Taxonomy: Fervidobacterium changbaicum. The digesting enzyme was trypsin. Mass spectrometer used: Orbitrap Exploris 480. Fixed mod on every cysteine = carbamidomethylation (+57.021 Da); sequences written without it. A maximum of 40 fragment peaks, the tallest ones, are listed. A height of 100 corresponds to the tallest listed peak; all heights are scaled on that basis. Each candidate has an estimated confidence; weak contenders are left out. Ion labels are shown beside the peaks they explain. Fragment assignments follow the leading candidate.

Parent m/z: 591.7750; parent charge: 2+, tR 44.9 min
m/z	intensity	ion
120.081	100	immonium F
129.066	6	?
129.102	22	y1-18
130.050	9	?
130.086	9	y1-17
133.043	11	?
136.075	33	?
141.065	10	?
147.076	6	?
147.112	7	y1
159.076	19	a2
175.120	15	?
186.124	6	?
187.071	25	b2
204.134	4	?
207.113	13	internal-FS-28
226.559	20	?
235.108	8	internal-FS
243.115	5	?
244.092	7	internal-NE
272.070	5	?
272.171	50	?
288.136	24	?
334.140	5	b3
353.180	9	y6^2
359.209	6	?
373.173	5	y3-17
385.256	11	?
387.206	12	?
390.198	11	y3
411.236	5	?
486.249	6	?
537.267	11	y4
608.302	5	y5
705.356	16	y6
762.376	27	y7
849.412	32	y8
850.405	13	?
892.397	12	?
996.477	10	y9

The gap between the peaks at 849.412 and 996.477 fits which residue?
That is a gap of 147.065, so it matches phenylalanine (F) (residue mass 147.068).

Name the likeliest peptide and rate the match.
#1 GEFSGPAFNEK	firm, 99%

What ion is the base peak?
Ion immonium F is the peak at m/z 120.081: the immonium ion of phenylalanine.

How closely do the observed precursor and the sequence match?
m/z (calc) = 591.7749; error = +0.1 ppm.